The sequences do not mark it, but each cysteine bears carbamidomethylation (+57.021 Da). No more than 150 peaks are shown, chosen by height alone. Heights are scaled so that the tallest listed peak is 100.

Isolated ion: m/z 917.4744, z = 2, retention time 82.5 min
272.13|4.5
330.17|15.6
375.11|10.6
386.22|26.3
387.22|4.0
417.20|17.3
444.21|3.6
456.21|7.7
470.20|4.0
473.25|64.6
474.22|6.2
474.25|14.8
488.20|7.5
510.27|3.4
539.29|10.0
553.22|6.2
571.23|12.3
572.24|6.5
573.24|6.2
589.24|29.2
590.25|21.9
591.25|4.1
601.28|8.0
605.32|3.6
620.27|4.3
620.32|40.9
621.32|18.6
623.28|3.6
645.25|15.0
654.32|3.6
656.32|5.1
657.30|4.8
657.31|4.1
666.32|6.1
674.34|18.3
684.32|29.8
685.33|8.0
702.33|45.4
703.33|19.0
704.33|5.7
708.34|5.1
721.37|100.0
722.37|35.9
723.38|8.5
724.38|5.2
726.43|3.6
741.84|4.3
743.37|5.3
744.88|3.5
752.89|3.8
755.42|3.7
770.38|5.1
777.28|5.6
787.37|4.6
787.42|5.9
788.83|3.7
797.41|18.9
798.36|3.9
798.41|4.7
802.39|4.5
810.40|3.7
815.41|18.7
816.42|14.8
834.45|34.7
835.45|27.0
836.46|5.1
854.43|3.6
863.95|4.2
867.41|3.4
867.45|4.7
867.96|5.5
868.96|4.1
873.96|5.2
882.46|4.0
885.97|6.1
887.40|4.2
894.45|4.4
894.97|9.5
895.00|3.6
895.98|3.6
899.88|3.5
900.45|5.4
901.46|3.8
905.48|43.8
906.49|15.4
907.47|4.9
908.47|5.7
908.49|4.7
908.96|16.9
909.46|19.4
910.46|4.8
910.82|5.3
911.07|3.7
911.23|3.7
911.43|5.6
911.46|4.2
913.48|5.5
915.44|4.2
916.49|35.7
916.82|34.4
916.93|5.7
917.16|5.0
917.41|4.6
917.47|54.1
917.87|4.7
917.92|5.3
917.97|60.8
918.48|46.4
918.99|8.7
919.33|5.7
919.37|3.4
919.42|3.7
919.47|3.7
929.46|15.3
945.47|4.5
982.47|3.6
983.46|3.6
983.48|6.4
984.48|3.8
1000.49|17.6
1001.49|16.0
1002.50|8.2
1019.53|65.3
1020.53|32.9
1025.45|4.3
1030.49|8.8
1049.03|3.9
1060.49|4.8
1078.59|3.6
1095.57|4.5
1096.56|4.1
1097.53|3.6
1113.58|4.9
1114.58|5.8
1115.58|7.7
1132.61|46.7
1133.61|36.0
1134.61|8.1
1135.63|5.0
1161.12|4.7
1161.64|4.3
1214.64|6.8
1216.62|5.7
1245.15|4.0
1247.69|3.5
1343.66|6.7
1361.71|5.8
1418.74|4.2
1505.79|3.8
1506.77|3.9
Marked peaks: 386.22 y3+, 473.25 y4+, 620.32 y5+, 721.37 y6+, 834.45 y7+, 905.48 y8+, 1019.53 y9+, 510.27 y9++, 1132.61 y10+, 752.89 y14++, 810.40 y15++, 330.17 b3+, 417.20 b4+, 474.22 b5+, 589.24 b6+, 702.33 b7+, 815.41 b8+, 929.46 b9+, 1000.49 b10+, 1113.58 b11+, 1214.64 b12+, 1361.71 b13+, 272.13 y2-NH3+, 1114.58 y10-H2O+, 1115.58 y10-NH3+, 456.21 b5-H2O+, 571.23 b6-H2O+, 684.32 b7-H2O+, 797.41 b8-H2O+, 982.47 b10-H2O+, 983.48 b10-NH3+, 1095.57 b11-H2O+, 674.34 a7+, 787.42 a8+, 901.46 a9+, 908.47 precursor-H2O++, 908.96 precursor-NH3++, 917.47 precursor++, 375.11 int DSGD, 387.22 y3+ 13C, 474.25 y4+ 13C, 572.24 b6-H2O+ 13C, 590.25 b6+ 13C, 591.25 b6+ 13C2, 621.32 y5+ 13C, 685.33 b7-H2O+ 13C, 703.33 b7+ 13C, 704.33 b7+ 13C2, 722.37 y6+ 13C, 798.41 b8-H2O+ 13C, 816.42 b8+ 13C, 835.45 y7+ 13C, 836.46 y7+ 13C2, 906.49 y8+ 13C, 909.46 precursor-NH3++ 13C, 917.97 precursor++ 13C, 918.48 precursor++ 13C2, 918.99 precursor++ 13C3, 1001.49 b10+ 13C, 1002.50 b10+ 13C2, 1020.53 y9+ 13C, 1096.56 b11-H2O+ 13C, 1133.61 y10+ 13C, 1134.61 y10+ 13C2
Peptide matches:
- TLDSGDIINALTFSPNR	99%
Mods: none | Formula: C79H128N22O28 | Calculated monoisotopic mass: 1832.9268 Da | Backbone bonds with an ion: 13 of 16 | From protein: Small ribosomal subunit protein RACK1 (BJG266_LOCUS23720, A0A816CL93) | Position in protein: 236-252 | Precursor neutral mass: 1832.934 Da | Specificity: one end was not made by the enzyme | Stretches of unproven order: T1-L2, P15-R17

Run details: Species sampled: Adineta vaga. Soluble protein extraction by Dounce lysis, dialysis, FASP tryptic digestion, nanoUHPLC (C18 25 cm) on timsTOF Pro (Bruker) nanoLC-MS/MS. Recorded for this sample: material: whole animal soluble protein extract. Protease: trypsin. Which instrument? timsTOF Pro.